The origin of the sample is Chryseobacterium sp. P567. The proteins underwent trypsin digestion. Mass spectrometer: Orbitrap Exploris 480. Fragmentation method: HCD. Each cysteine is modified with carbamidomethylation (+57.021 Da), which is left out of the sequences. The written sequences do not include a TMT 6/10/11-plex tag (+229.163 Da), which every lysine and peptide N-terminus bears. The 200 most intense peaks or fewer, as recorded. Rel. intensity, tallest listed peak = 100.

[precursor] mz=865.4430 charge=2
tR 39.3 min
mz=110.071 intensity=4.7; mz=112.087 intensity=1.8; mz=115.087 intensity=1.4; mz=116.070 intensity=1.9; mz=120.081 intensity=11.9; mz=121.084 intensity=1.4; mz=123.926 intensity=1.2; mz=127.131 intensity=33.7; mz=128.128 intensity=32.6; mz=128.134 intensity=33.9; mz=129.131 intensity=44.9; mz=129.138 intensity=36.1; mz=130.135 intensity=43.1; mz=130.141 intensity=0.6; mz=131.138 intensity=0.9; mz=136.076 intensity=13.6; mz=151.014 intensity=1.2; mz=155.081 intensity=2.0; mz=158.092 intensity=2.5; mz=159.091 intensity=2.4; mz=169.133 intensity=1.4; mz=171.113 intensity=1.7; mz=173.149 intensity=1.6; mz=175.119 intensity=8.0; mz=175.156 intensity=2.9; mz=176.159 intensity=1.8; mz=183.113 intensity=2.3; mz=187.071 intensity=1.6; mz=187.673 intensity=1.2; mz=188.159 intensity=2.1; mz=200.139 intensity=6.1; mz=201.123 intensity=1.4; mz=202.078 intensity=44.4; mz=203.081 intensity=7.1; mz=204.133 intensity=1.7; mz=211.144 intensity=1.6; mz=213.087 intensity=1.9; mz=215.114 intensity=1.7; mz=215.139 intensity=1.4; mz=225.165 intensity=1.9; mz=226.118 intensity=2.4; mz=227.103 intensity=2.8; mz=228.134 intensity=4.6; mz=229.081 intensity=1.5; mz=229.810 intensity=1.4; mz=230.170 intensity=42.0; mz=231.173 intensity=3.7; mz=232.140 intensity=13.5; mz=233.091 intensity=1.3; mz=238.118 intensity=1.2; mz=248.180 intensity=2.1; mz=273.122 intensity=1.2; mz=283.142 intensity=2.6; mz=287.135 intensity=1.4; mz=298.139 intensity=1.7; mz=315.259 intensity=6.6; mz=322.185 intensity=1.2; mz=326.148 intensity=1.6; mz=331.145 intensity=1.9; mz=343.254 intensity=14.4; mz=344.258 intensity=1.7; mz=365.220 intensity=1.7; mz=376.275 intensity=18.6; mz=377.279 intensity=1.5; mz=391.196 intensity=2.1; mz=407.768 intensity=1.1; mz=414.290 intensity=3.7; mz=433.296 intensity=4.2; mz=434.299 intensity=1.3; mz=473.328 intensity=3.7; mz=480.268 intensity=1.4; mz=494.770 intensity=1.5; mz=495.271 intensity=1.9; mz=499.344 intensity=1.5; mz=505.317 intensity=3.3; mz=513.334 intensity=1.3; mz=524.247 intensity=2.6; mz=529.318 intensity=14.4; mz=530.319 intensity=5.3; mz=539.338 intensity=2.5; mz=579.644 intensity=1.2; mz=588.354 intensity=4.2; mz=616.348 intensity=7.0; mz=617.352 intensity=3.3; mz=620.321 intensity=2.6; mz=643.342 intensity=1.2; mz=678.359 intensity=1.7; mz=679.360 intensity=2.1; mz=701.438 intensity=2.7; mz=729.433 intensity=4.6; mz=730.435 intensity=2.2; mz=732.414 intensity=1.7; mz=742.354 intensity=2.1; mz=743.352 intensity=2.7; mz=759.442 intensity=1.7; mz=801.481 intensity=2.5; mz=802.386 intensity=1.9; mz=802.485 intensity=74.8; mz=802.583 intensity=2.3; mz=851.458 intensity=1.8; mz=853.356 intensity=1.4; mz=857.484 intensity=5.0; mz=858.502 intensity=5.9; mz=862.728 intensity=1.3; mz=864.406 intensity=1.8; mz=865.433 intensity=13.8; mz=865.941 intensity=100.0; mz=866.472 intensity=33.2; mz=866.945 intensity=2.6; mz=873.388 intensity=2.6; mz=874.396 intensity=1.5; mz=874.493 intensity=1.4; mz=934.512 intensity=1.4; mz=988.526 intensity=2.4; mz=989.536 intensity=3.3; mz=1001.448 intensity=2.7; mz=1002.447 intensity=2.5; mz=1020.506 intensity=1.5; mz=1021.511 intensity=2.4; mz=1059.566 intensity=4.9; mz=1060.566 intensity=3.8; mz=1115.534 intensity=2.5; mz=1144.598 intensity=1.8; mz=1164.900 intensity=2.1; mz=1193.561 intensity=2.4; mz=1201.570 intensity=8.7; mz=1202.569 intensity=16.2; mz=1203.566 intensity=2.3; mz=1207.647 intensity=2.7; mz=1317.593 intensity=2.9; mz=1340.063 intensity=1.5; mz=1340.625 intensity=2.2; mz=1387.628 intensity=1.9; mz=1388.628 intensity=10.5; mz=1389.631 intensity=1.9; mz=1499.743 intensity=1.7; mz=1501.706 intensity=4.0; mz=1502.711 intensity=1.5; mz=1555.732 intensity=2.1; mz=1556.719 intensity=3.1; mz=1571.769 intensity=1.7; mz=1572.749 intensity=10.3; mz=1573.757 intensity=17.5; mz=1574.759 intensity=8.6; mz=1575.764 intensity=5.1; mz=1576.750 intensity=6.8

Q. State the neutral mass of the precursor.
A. Using (m/z − 1.00728) × 2, the mass is 1728.871 Da.

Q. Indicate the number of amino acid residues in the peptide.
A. 13 residues long.

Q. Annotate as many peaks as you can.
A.
- 175.12: y1 +R
- 232.14: y2 +G
- 524.25: y4 +YE
- 742.35: y6 +AF
- 873.39: y7 +M
- 1001.45: y8 +Q
- 1201.57: y10 +SI
- 1387.63: y12 +AD
- 343.25: b1 +L
- 414.29: b2 +A
- 529.32: b3 +D
- 616.35: b4 +S
- 729.43: b5 +I
- 857.48: b6 +Q
- 988.53: b7 +M
- 1059.57: b8 +A
- 158.09: y1-NH3
- 215.11: y2-NH3
- 315.26: a1
- 588.35: a4
- 701.44: a5
- 331.15: int(QMA)
- 112.09: Imm-R-NH3
- 120.08: Imm-F
- 136.08: Imm-Y
- 230.17: intact tag
- 127.13: reporter ion
- 128.13: reporter ion
- 128.13: reporter ion
- 129.13: reporter ion
- 129.14: reporter ion
- 130.14: reporter ion
- 130.14: reporter ion
- 131.14: reporter ion
- 121.08: Imm-F+i
- 231.17: intact tag+i
- 344.26: b1+i
- 530.32: b3+i
- 617.35: b4+i
- 730.44: b5+i
- 874.40: y7+i
- 1002.45: y8+i
- 1060.57: b8+i

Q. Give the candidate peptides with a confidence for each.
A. LADSIQMAFYEGR
Probability correct: 99%

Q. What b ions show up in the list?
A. b1, b2, b3, b4, b5, b6, b7 and b8.

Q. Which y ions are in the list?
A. y1, y2, y4, y6, y7, y8, y10 and y12.

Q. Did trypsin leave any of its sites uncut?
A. None were missed.